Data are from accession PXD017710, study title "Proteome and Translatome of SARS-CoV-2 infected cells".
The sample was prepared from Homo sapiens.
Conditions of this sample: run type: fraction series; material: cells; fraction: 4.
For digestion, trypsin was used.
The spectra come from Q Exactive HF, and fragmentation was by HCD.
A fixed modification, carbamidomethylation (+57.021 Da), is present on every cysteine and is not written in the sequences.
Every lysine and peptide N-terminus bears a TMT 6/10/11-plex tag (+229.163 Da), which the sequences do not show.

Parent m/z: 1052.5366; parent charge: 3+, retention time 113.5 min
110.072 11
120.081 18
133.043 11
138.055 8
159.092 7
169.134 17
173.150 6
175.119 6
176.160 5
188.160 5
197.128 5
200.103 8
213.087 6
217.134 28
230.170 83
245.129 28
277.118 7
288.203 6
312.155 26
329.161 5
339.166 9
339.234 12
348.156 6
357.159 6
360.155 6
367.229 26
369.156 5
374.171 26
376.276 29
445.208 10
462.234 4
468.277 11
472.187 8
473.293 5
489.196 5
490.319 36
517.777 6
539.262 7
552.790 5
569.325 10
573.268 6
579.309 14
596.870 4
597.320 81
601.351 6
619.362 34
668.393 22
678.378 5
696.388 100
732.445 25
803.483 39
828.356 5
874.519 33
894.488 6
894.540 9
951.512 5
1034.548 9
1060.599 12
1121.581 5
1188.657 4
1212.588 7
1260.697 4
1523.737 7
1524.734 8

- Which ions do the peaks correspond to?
  696.388 (b4); 230.170 (whole tag); 597.320 (b3); 803.483 (y5); 490.319 (y2); 619.362 (y3); 874.519 (y6); 376.276 (y1); 217.134 (int PF-CO); 245.129 (int PF); 367.229 (b1); 374.171 (int PFE); 312.155 (int PVD); 732.445 (y4); 668.393 (a4); 120.081 (immonium F); 169.134 (int VP-CO); 579.309 (b3-H2O); 1060.599 (y7); 339.234 (a1); 468.277 (b2); 133.043 (immonium C(cam)); 110.072 (immonium H); 569.325 (a3); 445.208 (int PFEA); 1034.548 (b8-H2O); 1524.734 (b12 iso1); 200.103 (int AQ); 472.187 (int CPVD); 159.092 (immonium W); 1212.588 (b9); 1523.737 (b12); 277.118 (int FE); 360.155 (int DPF); 348.156 (int FEA); 517.777 (b8-H2O^2); 601.351 (y3-H2O); 894.488 (b6); 357.159 (int CPV); 573.268 (int PFEAQ); 213.087 (int DP); 197.128 (int VP); 951.512 (b7); 489.196 (int DPFE); 329.161 (int WAA); 473.293 (y2-NH3); 678.378 (b4-H2O); 1188.657 (y8)

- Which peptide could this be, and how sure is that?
  #1 HTEVPTGTCPVDPFEAQWAALENK (confidence 99%)

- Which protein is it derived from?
  Protein numb homolog (NUMB, P49757), residues 603 to 626.